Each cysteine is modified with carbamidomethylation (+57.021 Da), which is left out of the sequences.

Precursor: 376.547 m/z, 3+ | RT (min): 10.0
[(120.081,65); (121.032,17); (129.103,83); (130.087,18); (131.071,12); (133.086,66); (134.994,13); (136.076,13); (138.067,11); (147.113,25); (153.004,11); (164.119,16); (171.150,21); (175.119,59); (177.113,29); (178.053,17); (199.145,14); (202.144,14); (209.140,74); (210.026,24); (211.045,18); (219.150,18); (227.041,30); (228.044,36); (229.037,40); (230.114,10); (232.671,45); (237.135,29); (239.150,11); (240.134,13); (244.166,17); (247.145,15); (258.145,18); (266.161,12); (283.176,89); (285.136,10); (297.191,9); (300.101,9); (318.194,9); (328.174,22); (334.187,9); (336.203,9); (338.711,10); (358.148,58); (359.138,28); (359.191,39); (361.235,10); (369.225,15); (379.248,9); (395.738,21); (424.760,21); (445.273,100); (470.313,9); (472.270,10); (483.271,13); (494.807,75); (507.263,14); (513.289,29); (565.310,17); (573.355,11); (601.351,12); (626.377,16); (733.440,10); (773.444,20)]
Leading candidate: HKLLEMTQK
Conf.: strong
Chemical formula: C49H86N14O14S
Share of listed intensity explained: 14%
Cleavages seen: 4 of 8
Species: Mus musculus
Precursor neutral mass: 1126.619 Da
Residues whose order the peaks leave open: H1-K2, L4-E5, M6-Q8
Ion assignments:
129.103	y1-H2O
130.087	y1-NH3
147.113	y1
258.145	y2-NH3
266.161	b2
359.191	y3-NH3
361.235	b3-H2O
379.248	b3
507.263	y4

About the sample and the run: Derived from Mus musculus. The sample: material: testis lysate; treatment: immunoprecipitation with anti-SMG6. Proteins were cut into peptides with trypsin. Peptides were fragmented with HCD and the spectra were recorded on LTQ Orbitrap Elite.